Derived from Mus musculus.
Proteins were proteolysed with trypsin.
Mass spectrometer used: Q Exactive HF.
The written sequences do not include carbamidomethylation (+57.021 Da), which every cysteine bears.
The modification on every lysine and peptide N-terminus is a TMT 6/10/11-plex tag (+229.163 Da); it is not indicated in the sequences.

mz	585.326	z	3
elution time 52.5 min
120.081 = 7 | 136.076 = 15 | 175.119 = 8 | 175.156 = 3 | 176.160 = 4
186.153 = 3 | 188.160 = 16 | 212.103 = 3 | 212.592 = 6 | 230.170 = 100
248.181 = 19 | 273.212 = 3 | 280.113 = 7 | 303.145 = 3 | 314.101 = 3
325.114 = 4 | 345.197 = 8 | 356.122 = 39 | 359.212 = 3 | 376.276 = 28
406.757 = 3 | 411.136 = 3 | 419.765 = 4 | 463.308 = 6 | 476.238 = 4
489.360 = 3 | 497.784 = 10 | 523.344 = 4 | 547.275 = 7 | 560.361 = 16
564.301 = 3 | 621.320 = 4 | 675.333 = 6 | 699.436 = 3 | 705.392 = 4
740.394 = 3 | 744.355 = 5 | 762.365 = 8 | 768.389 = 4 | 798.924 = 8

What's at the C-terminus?
Lysine, K.

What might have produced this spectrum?
DMAQSIYRPSK [firm, 99%]

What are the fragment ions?
m/z 136.076: imm(Y)
m/z 230.170: tag ion
m/z 345.197: b(1)
m/z 376.276: y(1)
m/z 463.308: y(2)
m/z 476.238: b(2)
m/z 547.275: b(3)
m/z 560.361: y(3)
m/z 675.333: b(4)
m/z 699.436: y(4)-17
m/z 705.392: y(10)^2
m/z 744.355: b(5)-18
m/z 762.365: b(5)

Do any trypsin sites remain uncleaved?
None.

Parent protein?
SNW domain-containing protein 1 (Snw1, Q9CSN1), residues 442 to 452.